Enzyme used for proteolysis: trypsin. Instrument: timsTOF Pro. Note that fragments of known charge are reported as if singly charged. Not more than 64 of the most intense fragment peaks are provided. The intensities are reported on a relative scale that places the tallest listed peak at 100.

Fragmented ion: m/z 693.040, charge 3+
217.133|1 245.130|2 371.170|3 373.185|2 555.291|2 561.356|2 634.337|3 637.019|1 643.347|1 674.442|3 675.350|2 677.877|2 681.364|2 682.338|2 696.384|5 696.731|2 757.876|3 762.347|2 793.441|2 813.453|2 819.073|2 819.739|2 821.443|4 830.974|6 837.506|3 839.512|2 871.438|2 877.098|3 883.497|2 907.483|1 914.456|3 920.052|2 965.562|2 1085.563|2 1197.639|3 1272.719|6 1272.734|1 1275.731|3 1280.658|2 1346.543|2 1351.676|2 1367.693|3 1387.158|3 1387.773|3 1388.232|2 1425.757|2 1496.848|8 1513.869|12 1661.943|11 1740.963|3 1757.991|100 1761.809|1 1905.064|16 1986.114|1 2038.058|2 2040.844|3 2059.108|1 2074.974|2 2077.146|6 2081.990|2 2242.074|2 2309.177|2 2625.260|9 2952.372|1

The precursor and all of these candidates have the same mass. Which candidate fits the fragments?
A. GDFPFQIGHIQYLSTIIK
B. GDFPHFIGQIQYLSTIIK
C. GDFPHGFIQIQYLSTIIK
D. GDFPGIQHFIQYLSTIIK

A, peptide GDFPFQIGHIQYLSTIIK. b and y ions matched: 9 for A, 7 for B, 7 for C and 7 for D.

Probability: 0.99
Fragment assignments: 217.133 (internal-FP-CO), 245.130 (internal-FP), 373.185 (internal-PFQ), 561.356 (y_5), 674.442 (y_6), 830.974 (y_14(2+)), 837.506 (y_7), 965.562 (y_8), 1272.734 (y_11), 1496.848 (y_13-NH3), 1513.869 (y_13), 1740.963 (y_15-NH3), 1757.991 (y_15), 1905.064 (y_16)